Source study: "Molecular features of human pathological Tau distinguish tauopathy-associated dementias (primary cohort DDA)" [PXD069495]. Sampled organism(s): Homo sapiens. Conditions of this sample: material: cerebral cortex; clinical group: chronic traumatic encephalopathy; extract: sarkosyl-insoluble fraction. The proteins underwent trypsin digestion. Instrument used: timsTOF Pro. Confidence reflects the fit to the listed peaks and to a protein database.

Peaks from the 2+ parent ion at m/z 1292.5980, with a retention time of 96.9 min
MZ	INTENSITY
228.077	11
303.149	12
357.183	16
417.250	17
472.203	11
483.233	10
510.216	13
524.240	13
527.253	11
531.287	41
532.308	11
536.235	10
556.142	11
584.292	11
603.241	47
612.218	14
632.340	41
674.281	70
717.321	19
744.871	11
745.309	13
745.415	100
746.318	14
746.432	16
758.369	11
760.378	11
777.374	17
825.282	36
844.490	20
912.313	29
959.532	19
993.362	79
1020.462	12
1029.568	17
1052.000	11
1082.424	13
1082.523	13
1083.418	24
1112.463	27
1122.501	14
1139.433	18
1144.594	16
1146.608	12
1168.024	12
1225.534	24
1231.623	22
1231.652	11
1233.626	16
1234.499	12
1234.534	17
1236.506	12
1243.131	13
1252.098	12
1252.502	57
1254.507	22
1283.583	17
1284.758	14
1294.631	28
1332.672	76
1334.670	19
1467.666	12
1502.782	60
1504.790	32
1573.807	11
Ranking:
- LNEDMAC(triox)SVAGITSDANVLTNELR (confidence 0.90)
Modifications: trioxidation on C7 | Chemical formula: C103H174N30O43S2 | Error: +0.9 ppm | Explained intensity: 57% | Backbone bonds with an ion: 18 of 23 | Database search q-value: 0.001 | Protein: Proteasome subunit alpha type-4 (PSMA4, P25789) | Organism: Homo sapiens | Precursor neutral mass: 2583.181 Da | Order not shown by the fragments: L1-E3, A16-N17, E22-R24
Matched peaks: y3 (417.250), y4 (531.287), y5 (632.340), y6 (745.415), y7 (844.490), y9 (1029.568), y10 (1144.594), y11 (1231.623), y12 (1332.672), y14 (1502.782), y15 (1573.807), b3 (357.183), b4 (472.203), b5 (603.241), b6 (674.281), b7 (825.282), b8 (912.313), b10 (1082.424), b11 (1139.433), b12 (1252.502), b9-18 (993.362), b12-18 (1234.499), precursor-18^2 (1283.583)